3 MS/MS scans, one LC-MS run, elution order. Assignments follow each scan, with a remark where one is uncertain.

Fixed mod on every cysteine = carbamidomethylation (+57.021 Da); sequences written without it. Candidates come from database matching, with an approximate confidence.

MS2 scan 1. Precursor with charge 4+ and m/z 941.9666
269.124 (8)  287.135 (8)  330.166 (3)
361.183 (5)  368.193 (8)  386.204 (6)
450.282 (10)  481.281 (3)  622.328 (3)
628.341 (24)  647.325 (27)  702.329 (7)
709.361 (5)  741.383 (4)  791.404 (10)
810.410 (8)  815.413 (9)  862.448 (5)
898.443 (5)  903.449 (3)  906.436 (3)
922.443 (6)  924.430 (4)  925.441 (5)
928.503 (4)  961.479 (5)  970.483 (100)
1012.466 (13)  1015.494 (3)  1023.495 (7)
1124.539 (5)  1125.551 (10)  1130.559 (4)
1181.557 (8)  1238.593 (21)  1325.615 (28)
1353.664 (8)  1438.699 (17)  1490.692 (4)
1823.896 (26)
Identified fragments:
450.282  y3 +FRK
622.328  y5 +GD
709.361  y6 +S
810.410  y7 +T
925.441  y8 +D
1012.466  y9 +S
1125.551  y10 +I
1353.664  y12 +DI
741.383  y13++ +K
862.448  y15++ +LE
970.483  y17++ +TD
647.325  y17+++
961.479  y17-H2O++
330.166  int. TDL
Possible peptides:
1) ELQEIN(deam)RVYKEMYKTDLEKDIISDTSGDFRK: toss-up
2) ELQ(deam)EINRVYKEMYKTDLEKDIISDTSGDFRK: long shot
3) ELQEINRVYKEMYKTDLEKDIISDTSGDFRK via the M+1 peak: long shot

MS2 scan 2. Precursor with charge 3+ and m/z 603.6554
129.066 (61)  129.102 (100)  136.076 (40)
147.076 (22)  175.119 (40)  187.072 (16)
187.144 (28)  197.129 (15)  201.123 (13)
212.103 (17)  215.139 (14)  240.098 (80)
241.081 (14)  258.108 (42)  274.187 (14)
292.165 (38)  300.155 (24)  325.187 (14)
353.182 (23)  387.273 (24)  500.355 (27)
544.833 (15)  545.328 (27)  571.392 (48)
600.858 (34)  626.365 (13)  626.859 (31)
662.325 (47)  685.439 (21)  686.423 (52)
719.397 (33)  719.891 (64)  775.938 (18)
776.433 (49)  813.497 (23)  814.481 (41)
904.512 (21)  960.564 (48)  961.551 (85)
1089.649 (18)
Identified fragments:
175.119  y1 +R
274.187  y2 +V
387.273  y3 +L
500.355  y4 +L
571.392  y5 +A
686.423  y6 +N(deam)
814.481  y7 +Q
961.551  y8 +F
1089.649  y9 +K
545.328  y9++
626.859  y10++ +Y
719.891  y12++ +GE
776.433  y13++ +L
258.108  b2 +EQ
240.098  b2-H2O
241.081  b2-NH3
353.182  b3-H2O
187.072  int. GE
292.165  int. YK
300.155  int. LGE
136.076  imm(Y)
Possible peptides:
1) EQLGEYKFQN(deam)ALLVR: very likely
2) EQLGEYKFQ(deam)NALLVR: long shot

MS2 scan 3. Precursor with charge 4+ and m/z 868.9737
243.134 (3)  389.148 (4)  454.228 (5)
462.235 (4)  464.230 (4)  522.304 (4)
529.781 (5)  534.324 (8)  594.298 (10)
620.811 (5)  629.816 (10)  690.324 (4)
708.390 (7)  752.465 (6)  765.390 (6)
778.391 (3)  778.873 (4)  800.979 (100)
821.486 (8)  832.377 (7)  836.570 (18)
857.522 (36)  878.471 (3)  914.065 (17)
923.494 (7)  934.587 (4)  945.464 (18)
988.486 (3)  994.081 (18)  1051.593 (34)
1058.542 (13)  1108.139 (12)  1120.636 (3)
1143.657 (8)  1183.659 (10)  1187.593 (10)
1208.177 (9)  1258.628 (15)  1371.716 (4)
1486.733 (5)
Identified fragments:
836.570  y7
800.979  y14++
534.324  y14+++
857.522  y15++ +L
914.065  y16++ +I
994.081  y17++ +C
1051.593  y18++ +D
1108.139  y19++ +L
1143.657  y20++ +A
1208.177  y21++ +E
832.377  b9
945.464  b10 +L
1058.542  b11 +L
529.781  b11++
1187.593  b12 +E
594.298  b12++
1258.628  b13 +A
629.816  b13++
1371.716  b14 +L
1486.733  b15 +D
464.230  b10-H2O++
620.811  b13-H2O++
243.134  int. LE
389.148  int. LDC
Possible peptides:
1) KDGNASGTTLLEALDCILPPTRPTDKPLRLPL: very likely

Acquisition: Biological source: Homo sapiens. Sample conditions: material: lung tissue; clinical group: lung adenocarcinoma tumor; method: nanoLC-MS/MS, Q Exactive Plus, data-dependent, label-free. The fragments were produced by HCD.